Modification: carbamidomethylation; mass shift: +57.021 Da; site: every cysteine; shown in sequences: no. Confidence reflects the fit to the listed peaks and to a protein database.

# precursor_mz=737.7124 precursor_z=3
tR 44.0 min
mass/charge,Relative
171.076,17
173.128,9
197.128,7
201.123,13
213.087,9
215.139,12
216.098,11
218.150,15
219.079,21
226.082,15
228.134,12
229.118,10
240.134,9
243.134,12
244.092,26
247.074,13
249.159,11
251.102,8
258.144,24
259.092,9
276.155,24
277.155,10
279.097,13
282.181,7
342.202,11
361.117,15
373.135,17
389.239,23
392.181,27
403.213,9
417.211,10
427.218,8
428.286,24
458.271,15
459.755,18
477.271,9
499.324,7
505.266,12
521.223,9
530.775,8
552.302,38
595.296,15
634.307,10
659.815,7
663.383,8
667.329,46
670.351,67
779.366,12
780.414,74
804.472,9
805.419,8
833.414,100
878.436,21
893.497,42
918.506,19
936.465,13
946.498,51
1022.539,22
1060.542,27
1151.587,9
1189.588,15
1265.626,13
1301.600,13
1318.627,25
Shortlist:
1. LSTRPDYINEEILDYLEK | 99%
Formula: C99H155N23O34
Monoisotopic mass: 2210.1107 Da
Error: +2.1 ppm
Matched intensity: 79%
Bonds covered: 13 of 17
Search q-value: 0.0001
Protein match: Radical SAM domain protein (Cthe_0930, A3DDY5)
Position in protein: 96-113
Taxon: Acetivibrio thermocellus
Neutral mass: 2210.115 Da
Fragment ions: 173.128 -> a2; 201.123 -> b2; 213.087 -> int PD; 215.139 -> int EI-CO; 216.098 -> int NE-CO; 226.082 -> int NE-H2O; 228.134 -> int IN; 229.118 -> int LD; 243.134 -> int EI; 244.092 -> int NE; 249.159 -> int YI-CO; 251.102 -> int DY-CO; 258.144 -> y2-H2O; 259.092 -> int EE; 276.155 -> y2; 277.155 -> int YI; 279.097 -> int DY; 342.202 -> int ILD; 373.135 -> int NEE; 389.239 -> y3; 392.181 -> int DYI; 417.211 -> b7++; 458.271 -> b4; 505.266 -> int ILDY; 521.223 -> int DYLE; 530.775 -> b9++; 552.302 -> y4; 595.296 -> b10++; 659.815 -> b11++; 667.329 -> y5; 670.351 -> b6; 780.414 -> y6; 805.419 -> a7; 833.414 -> b7; 893.497 -> y7; 918.506 -> a8; 946.498 -> b8; 1022.539 -> y8; 1060.542 -> b9; 1151.587 -> y9; 1189.588 -> b10; 1265.626 -> y10; 1301.600 -> b11-NH3; 1318.627 -> b11

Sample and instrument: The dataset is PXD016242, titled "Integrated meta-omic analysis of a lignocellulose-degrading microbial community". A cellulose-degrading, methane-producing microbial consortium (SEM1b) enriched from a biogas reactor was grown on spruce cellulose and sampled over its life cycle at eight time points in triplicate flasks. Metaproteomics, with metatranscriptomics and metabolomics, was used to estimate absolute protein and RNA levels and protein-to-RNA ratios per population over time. Cells separated from substrate by centrifugation, bead-beating lysis, SDS-PAGE with each lane cut into 16 slices, in-gel trypsin digestion, C18 desalting; nanoLC-MS/MS on Q Exactive, 90 min gradient, data-dependent top-10, label-free quantification. Recorded for this sample: organism: SEM1b microbial consortium (Ruminiclostridium thermocellum, Coprothermobacter proteolyticus, Methanothermobacter thermautotrophicus and others); material: cells from culture; medium: spruce cellulose medium; time: 13 h. Protease used: trypsin. The fragmentation method was HCD, and the measurements were made on Q Exactive.